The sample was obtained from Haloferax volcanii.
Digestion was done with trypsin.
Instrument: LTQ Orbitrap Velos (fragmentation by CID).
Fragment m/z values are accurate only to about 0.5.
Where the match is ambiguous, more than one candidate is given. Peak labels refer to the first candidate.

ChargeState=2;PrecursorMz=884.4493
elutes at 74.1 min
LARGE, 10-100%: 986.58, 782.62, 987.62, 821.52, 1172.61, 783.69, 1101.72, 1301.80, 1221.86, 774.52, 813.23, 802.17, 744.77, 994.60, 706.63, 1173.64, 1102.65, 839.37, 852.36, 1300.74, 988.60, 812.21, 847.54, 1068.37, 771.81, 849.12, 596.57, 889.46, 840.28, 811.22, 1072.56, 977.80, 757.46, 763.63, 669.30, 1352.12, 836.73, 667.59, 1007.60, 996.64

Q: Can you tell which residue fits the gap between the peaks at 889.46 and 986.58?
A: They sit 97.12 apart, and that matches proline (P) (residue mass 97.05).

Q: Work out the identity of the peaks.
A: [(774.52, "y6"), (889.46, "y7 +D"), (986.58, "y8 +P"), (1101.72, "y9 +D"), (1172.61, "y10 +A"), (1300.74, "y11 +K"), (596.57, "b5"), (667.59, "b6 +A"), (782.62, "b7 +D"), (994.60, "b9 +PD"), (1221.86, "b11 +QV"), (802.17, "b14²⁺ +EHD"), (757.46, "y6-NH3"), (783.69, "b7+i"), (987.62, "y8+i"), (1102.65, "y9+i"), (1173.64, "y10+i")]

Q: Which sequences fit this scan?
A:
  IIIQKADPDQVEHDF (very high)